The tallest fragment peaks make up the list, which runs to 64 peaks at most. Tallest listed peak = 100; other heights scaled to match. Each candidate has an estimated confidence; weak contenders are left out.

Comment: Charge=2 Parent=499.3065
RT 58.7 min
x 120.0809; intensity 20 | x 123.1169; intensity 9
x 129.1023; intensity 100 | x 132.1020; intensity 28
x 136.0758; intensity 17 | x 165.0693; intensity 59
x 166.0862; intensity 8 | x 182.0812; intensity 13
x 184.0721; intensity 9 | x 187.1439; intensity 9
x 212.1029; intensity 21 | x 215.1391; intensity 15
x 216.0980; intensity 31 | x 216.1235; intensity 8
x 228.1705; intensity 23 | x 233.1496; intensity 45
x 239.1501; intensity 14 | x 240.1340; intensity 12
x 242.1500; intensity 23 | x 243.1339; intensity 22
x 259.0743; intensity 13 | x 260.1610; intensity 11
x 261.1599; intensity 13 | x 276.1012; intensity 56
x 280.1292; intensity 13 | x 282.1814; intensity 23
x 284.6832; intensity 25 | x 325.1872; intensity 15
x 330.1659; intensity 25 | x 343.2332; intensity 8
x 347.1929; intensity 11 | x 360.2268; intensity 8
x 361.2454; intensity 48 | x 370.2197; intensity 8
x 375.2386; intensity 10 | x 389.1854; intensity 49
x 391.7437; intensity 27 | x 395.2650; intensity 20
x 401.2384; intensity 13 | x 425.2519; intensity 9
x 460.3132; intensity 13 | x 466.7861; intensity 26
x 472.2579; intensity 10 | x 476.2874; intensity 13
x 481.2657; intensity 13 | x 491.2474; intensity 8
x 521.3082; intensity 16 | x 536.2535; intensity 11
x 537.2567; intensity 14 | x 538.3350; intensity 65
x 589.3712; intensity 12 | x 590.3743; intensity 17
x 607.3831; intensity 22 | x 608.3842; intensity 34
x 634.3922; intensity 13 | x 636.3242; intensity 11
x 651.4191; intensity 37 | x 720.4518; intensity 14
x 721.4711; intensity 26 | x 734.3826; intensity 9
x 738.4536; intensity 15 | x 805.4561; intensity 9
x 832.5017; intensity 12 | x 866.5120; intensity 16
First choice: KQPAIISQL
Probability correct: 0.99
Modified residues: none
Intensity explained: 28%
Cleavages seen: 5 of 8
Protein match: ATP-dependent RNA helicase A (DHX9, Q08211)
Observed mass: 996.598 Da
Order taken from the database: K1-A4
Fragment ions:
ion	m/z
y1	132.10
b2-H2O	239.15
b2-NH3	240.13
y2-H2O	242.15
y2-NH3	243.13
y2	260.16
b5-NH3(2+)	261.16
int PAI	282.18
y3-NH3	330.17
y3	347.19
int PAII	395.27
b4	425.25
b5-NH3	521.31
b5	538.34
b6-NH3	634.39
b6	651.42
b7	738.45
b8	866.51
Likely co-fragmented peptide: M(ox)QIFVKTL, charge 2, m/z 498.28; its peaks: y2 233.15, b2 276.10, y3 361.25, b3 389.19, y4 460.31, b4 536.25, y5 607.38

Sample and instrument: The sample derives from Homo sapiens. Recorded for this sample: extract: HLA-I bound peptides (immunoprecipitation). Undigested sample; no protease applied. Acquisition: HCD on Orbitrap Fusion Lumos.